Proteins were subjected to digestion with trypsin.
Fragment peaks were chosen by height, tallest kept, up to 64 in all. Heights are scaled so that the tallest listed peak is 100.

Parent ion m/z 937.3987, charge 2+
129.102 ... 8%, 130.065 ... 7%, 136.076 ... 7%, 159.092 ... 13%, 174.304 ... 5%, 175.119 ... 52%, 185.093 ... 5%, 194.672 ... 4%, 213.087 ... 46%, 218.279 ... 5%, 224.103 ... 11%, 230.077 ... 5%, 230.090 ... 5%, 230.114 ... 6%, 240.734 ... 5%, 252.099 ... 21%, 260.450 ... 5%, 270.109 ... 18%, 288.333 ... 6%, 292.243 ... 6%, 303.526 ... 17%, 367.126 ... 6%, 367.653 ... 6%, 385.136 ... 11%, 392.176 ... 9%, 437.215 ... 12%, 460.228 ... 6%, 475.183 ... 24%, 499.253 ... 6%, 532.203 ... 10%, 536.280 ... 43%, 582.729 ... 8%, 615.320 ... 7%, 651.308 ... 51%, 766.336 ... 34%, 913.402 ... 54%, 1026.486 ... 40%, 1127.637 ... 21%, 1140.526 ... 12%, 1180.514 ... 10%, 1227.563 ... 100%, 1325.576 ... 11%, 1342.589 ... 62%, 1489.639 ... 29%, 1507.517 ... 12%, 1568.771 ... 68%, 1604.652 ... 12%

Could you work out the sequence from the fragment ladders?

For precursor m/z 937.3987 and charge 2+: neutral mass 1872.783 Da.

The y ions, taken from the C-terminus, build up from water plus a proton (19.018):
y1 175.119: +156.101 = R
y3 437.215: +262.096 = a mass that would fit D + F, or M + M
y4 536.280: +99.065 = V
y5 651.308: +115.028 = D
y6 766.336: +115.028 = D
y7 913.402: +147.066 = F
y8 1026.486: +113.084 = L/I
y9 1140.526: +114.040 = N
y10 1227.563: +87.037 = S
y11 1342.589: +115.026 = D
Spacing between the final y ion and MH+: 531.20 = a gap of unknown composition

b series | from N-terminus | start H+ (1.007):
b(n) 270.109: +269.102 = a gap of unknown composition
b(n) 385.136: +115.027 = D
b(n) 532.203: +147.067 = F

From these steps alone: {269.102}DFDSNLFDDV{262.096}R. L stands for leucine or isoleucine, which have the same mass.

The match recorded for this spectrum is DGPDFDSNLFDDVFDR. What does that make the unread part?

DGP accounts for the 269.102 gap (calc. 269.101).
FD accounts for the 262.096 gap (calc. 262.095).
Whole peptide: calculated 1872.780 Da, measured 1872.783.

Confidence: confident
Peak assignments:
| m/z | ion |
|---|---|
| 175.119 | y1 |
| 437.215 | y3 |
| 536.280 | y4 |
| 651.308 | y5 |
| 766.336 | y6 |
| 913.402 | y7 |
| 1026.486 | y8 |
| 1140.526 | y9 |
| 1227.563 | y10 |
| 1342.589 | y11 |
| 270.109 | b3 |
| 385.136 | b4 |
| 532.203 | b5 |
| 252.099 | b3-18 |
| 367.126 | b4-18 |
| 185.093 | int PD-28 |
| 213.087 | int PD |
| 475.183 | int PDFD |